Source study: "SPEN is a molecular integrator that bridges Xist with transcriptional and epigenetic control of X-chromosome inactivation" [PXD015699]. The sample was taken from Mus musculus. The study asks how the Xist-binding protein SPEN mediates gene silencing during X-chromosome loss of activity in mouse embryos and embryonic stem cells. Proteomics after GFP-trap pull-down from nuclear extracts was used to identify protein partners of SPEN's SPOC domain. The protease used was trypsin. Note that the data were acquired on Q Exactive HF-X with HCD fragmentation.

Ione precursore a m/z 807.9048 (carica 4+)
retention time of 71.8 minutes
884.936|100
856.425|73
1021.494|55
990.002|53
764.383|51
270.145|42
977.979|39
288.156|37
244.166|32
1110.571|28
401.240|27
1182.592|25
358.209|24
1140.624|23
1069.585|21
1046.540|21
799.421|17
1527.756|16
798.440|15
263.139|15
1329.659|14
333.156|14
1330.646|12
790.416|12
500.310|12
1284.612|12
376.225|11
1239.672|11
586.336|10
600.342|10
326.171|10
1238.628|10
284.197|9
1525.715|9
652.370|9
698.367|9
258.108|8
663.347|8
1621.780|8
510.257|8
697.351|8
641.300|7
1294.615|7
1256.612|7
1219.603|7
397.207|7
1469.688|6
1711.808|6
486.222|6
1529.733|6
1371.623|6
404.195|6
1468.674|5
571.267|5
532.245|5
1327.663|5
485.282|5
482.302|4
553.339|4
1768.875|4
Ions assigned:
m/z 244.166: y2
m/z 1182.592: y11
m/z 1329.659: y12
m/z 1527.756: y14
m/z 764.383: y14++
m/z 856.425: y16++
m/z 1768.875: y17
m/z 884.936: y17++
m/z 977.979: y18++
m/z 1021.494: y19++
m/z 288.156: b3
m/z 401.240: b4
m/z 500.310: b5
m/z 270.145: b3-H2O
m/z 482.302: b5-H2O
m/z 553.339: b6-H2O
m/z 258.108: int AAD
m/z 284.197: int IVA
m/z 532.245: int PTFGE
Proposed peptide: SSIIVAADESTISWGPSPTFGELGYGD(-18.01)HKPK (confidence 25%); alternatively SSIIVAADESTISWGPSPTFGE(-18.01)LGYGDHKPK (confidence 10%); alternatively anything else (confidence 65%)
Localization is not certain.
Measured neutral mass: 3227.590 Da